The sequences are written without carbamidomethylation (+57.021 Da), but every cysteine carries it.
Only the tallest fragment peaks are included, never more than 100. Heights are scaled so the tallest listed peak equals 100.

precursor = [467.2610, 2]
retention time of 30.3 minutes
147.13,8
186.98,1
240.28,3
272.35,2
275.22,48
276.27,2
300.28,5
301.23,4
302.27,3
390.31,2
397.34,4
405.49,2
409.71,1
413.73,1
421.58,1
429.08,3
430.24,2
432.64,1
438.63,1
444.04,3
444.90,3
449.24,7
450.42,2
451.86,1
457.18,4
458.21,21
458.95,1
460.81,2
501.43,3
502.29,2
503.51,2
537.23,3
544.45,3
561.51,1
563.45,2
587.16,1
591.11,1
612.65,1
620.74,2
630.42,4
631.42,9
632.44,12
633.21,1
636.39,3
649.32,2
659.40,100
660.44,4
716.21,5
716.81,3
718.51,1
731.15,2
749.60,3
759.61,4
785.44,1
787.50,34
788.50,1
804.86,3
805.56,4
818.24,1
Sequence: (+27.99)-RIVFDGAK
Est. probability: 85%
Not ruled out: none
Modified residues: formylation on the N-terminus
Calculated mass: 932.5080 Da
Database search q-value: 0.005
Measured neutral mass: 932.507 Da
Assigned peaks:
147.13  y1
275.22  y3
397.34  b3
458.21  precursor-H2O 2+
537.23  y5
544.45  b4
631.42  a5
636.39  y6
659.40  b5
660.44  b5 M+1
749.60  y7
787.50  b7
788.50  b7 M+1

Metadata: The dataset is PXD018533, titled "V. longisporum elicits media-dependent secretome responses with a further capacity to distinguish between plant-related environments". Sample source (organism): Verticillium longisporum. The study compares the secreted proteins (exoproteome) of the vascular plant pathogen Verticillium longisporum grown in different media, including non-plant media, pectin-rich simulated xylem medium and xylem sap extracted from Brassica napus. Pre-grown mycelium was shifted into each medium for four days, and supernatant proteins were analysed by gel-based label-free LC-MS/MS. Supernatant proteins precipitated with TCA/acetone, separated by 12% SDS-PAGE, lanes cut into ten slices, in-gel trypsin digestion; C18 PepMap nano-LC with LTQ Velos Pro MS/MS; Proteome Discoverer Sequest/Mascot search, spectral counting. Sample conditions: strain: Vl43; material: culture supernatant (exoproteome); medium: simulated xylem medium; time: 4 days in test medium after 4 days pre-culture. Protease used: trypsin. Precursors were fragmented using CID; instrument: LTQ Orbitrap Velos. The fragment scans are low resolution (about ±0.5 m/z).